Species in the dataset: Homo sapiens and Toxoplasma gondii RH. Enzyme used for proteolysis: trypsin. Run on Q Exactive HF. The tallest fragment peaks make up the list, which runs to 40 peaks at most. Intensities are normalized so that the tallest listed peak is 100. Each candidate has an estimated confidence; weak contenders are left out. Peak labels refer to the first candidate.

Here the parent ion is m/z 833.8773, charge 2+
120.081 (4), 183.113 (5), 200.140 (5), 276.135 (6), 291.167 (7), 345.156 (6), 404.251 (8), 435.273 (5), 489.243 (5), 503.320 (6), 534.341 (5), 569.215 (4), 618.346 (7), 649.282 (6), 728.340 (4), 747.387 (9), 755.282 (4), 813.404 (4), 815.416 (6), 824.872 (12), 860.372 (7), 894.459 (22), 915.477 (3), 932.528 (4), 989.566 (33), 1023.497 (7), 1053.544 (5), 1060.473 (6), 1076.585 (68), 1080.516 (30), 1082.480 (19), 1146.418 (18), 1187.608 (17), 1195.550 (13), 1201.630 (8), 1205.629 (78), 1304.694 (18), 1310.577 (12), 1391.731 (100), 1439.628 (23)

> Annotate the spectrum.
120.081 is imm. F; 200.140 is a2; 291.167 is y3; 404.251 is y4; 503.320 is y5; 618.346 is y6; 747.387 is y7; 755.282 is b7-H2O; 824.872 is prec-H2O^2; 894.459 is y8; 1023.497 is y9; 1080.516 is y10; 1146.418 is b10-H2O; 1195.550 is y11; 1310.577 is y12; 1439.628 is y13

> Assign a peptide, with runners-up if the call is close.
{"QVEDDGEFEDVLSGK": "near certain"}
Another precursor seems to contribute: FQSVESGANNVVFIR/2 at m/z 833.93, with 276.135 is b2; 435.273 is y3; 534.341 is y4; 932.528 is y8; 1076.585 is y10; 1205.629 is y11; 1304.694 is y12; 1391.731 is y13